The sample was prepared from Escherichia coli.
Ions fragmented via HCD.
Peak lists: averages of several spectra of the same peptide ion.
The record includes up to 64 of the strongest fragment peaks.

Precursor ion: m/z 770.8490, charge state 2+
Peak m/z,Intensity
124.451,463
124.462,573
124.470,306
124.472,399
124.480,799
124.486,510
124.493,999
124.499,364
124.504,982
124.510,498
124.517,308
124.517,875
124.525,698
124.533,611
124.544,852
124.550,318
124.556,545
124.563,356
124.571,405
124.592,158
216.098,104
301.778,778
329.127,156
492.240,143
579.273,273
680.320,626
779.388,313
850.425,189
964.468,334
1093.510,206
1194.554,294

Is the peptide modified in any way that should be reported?
None.

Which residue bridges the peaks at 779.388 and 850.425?
Here the gap is 71.037, a match for alanine (A) with its residue mass of 71.037.

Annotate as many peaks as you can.
y5+ (492.240); y6+ +S (579.273); y7+ +T (680.320); y8+ +V (779.388); y9+ +A (850.425); y10+ +N (964.468); y11+ +E (1093.510); y12+ +T (1194.554); b3-H2O+ (329.127)

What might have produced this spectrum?
MSQTENAVTSSSGNK [99%]

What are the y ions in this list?
y5, y6, y7, y8, y9, y10, y11 and y12.

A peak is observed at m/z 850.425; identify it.
m/z 850.425 is labelled y9+, which refers to the last 9 residues (AVTSSSGNK), charge 1+.

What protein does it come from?
Replication regulatory protein RepA2 (repA2, P13959), residues 1 to 15.